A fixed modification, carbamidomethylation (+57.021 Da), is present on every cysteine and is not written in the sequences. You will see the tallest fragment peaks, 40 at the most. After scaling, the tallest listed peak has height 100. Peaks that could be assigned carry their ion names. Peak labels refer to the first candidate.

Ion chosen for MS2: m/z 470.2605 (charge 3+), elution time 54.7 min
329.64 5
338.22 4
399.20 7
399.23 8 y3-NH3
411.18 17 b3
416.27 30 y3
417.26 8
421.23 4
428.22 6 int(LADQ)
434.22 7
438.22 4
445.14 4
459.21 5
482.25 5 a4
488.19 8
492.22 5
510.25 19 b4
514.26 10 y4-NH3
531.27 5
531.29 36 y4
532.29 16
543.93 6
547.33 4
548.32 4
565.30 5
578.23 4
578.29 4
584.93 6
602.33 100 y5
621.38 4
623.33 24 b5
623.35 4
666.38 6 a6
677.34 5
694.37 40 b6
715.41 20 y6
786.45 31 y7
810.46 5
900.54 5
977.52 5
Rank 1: WSHVLALADQLR [high, 99%]
Modified residues: none
Elemental formula: C64H101N19O17
Calculated mass: 1407.7623 Da
Explained intensity: 71%
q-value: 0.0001
Neutral mass: 1407.760 Da
Stretches of unproven order: W1-H3, Q10-R12

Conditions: Sample organism: Adineta vaga. The digest was prepared with trypsin. The mass spectrometer was timsTOF Pro.